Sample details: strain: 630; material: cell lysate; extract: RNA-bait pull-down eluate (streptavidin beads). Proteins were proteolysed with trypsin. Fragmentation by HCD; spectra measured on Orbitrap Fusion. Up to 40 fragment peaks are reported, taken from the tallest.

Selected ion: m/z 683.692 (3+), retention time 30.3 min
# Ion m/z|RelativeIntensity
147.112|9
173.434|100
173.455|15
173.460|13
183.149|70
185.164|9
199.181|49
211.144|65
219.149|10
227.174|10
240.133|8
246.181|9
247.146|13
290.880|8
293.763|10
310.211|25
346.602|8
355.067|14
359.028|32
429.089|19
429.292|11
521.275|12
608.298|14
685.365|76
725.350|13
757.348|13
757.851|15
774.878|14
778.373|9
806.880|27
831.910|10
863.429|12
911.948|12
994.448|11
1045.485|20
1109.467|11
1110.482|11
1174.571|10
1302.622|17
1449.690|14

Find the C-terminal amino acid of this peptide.
Lysine, i.e. K.

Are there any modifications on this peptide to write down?
Yes. Mods: oxidation on M15.

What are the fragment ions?
147.112	y1 +K
246.181	y2 +V
521.275	y5 +GM[Oxidation]A
778.373	y7 +EQ
994.448	y9 +TD
1109.467	y10 +D
757.348	y13 2+ +FEK
806.880	y14 2+ +V
863.429	y15 2+ +L
911.948	y16 2+ +P
608.298	y16 3+
227.174	b2 +LL
1045.485	y10-CH4SO
1302.622	y12-CH4SO
1449.690	y13-CH4SO
725.350	y13-CH4SO 2+
774.878	y14-CH4SO 2+
199.181	a2
310.211	internal PLV
757.851	y13 2+ 13C

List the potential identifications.
LLPLVFEKDTDEQGM[Oxidation]AVK, 99%